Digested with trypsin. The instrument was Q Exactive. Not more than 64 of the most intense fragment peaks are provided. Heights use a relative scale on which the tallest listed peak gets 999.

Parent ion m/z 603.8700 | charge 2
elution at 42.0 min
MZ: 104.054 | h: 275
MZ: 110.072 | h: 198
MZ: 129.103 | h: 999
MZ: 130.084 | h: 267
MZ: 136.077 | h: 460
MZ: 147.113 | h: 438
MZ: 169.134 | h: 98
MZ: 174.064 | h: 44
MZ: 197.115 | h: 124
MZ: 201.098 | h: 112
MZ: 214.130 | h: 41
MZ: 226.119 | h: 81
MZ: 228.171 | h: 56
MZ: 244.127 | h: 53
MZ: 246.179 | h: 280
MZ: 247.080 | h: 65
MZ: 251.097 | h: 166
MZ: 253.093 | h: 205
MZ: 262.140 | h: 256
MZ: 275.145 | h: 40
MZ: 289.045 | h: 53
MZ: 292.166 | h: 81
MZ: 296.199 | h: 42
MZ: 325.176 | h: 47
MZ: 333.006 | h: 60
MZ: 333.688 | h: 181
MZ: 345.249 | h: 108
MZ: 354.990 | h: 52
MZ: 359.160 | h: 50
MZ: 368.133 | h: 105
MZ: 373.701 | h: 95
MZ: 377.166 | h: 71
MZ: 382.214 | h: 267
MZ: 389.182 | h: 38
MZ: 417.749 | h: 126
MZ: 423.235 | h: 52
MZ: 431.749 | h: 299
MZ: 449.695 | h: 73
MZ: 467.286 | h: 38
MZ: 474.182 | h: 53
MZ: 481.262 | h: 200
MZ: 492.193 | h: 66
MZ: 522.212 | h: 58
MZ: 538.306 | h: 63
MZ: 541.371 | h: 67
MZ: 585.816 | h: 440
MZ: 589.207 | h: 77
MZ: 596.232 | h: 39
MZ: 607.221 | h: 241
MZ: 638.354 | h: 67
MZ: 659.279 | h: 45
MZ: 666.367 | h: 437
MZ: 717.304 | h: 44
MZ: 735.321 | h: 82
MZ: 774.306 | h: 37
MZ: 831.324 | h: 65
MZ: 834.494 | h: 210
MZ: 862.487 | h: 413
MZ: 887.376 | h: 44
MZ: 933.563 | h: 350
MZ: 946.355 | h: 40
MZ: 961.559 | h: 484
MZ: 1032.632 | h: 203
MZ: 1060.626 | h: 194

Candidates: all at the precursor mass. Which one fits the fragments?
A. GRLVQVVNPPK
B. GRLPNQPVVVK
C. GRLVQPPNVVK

GRLPNQPVVVK, labeled B.

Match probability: 99%
Matched peaks: 147.113: y1, 246.179: y2, 345.249: y3, 541.371: y5, 214.130: b2, 538.306: b5, 666.367: b6, 333.688: b6++, 382.214: b7++, 862.487: b8, 431.749: b8++, 961.559: b9, 1060.626: b10, 129.103: y1-H2O, 130.084: y1-NH3, 228.171: y2-H2O, 325.176: b6-NH3++, 373.701: b7-NH3++, 423.235: b8-NH3++, 834.494: a8, 933.563: a9, 1032.632: a10, 296.199: internal PVV